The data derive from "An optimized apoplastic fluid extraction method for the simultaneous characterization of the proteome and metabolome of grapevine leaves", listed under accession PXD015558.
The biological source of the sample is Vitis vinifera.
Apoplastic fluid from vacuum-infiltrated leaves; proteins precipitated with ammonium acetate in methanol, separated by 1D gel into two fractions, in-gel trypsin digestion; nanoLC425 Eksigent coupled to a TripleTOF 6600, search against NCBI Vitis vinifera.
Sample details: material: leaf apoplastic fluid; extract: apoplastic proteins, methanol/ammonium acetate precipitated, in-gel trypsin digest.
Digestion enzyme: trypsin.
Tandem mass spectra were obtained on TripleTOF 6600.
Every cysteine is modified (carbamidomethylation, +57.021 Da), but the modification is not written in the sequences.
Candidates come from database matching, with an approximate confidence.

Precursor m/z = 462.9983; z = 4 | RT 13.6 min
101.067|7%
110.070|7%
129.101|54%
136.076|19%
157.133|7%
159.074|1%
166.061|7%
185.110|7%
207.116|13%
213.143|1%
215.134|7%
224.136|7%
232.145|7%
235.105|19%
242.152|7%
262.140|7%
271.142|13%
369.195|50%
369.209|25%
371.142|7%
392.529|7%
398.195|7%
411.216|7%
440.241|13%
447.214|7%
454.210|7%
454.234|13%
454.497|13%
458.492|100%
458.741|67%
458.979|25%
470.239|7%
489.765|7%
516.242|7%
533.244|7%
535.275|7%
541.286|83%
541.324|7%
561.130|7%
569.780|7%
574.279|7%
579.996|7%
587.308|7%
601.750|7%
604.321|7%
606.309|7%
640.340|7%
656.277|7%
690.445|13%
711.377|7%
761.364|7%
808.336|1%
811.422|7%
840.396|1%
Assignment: QLKPEKGENNAVTAHGR (0.99)
Precursor mass error: +2.1 ppm; Intensity explained: 52%; Bond coverage: 8 of 16; Measured neutral mass: 1847.964 Da; Stretches of unproven order: Q1-L2, K3-E8, G16-R17
Fragment matches: 458.492 (precursor-H2O⁴⁺), 541.286 (y5), 458.741 (precursor-NH3⁴⁺), 369.195 (y3), 271.142 (y5²⁺), 440.241 (y4), 101.067 (a1), 110.070 (imm. H), 185.110 (y3²⁺), 224.136 (b2-H2O), 232.145 (y2), 242.152 (b2), 262.140 (y5-H2O²⁺), 470.239 (y9²⁺), 569.780 (b10²⁺), 640.340 (y6), 711.377 (y7)